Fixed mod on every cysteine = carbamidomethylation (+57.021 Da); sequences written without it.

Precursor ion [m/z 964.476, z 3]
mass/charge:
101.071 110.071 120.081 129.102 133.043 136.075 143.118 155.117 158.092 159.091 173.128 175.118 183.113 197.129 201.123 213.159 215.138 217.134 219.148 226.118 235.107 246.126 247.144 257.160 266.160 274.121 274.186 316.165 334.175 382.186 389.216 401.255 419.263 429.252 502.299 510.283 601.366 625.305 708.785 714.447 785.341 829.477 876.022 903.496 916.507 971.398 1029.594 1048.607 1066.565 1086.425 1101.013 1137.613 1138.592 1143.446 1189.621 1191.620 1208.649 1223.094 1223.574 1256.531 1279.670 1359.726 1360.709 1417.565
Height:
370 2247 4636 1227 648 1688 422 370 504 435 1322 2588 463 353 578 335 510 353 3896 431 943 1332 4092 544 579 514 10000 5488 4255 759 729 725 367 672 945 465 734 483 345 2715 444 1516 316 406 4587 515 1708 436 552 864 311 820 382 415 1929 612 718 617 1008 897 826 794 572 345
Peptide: VFSIPFHKDCGEDGLCISDLVLDVR (0.99)
Modified residues: only the fixed ones; Formula: C127H199N33O40S2; Monoisotopic mass: 2890.3994 Da; Explained intensity: 78%; Protein: Integrin alpha-2 (ITGA2, P17301); Protein's organism: Homo sapiens; Residues whose order the peaks leave open: V1-F2, I4-F6, H7-D13, G14-L15
Annotated peaks: 175.12 is y1 | 274.19 is y2 | 389.22 is y3 | 502.30 is y4 | 601.37 is y5 | 714.45 is y6 | 829.48 is y7 | 916.51 is y8 | 1029.59 is y9 | 1189.62 is y10 | 1359.73 is y12 | 1101.01 is y19(2+) | 247.14 is b2 | 334.18 is b3 | 158.09 is y1-17 | 257.16 is y2-17 | 316.17 is b3-18 | 429.25 is b4-18 | 219.15 is a2 | 173.13 is SI-28 internal | 183.11 is SI-18 internal | 201.12 is SI internal | 213.16 is LV internal | 235.11 is FS internal | 246.13 is LC-28 internal | 266.16 is HK internal | 274.12 is LC internal | 382.19 is PFH internal | 510.28 is PFHK internal | 625.31 is PFHKD internal | 785.34 is PFHKDC internal | 110.07 is Imm-H | 120.08 is Imm-F | 133.04 is Imm-C(cam)

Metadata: Source species: Homo sapiens. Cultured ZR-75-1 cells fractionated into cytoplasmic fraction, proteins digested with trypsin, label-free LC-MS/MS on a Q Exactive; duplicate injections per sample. Sample details: strain: ZR-75-1; material: cultured breast cancer cells; health: breast carcinoma cell line; method: label-free LC-MS/MS, Q Exactive. The protease used was trypsin. The fragments were produced by HCD.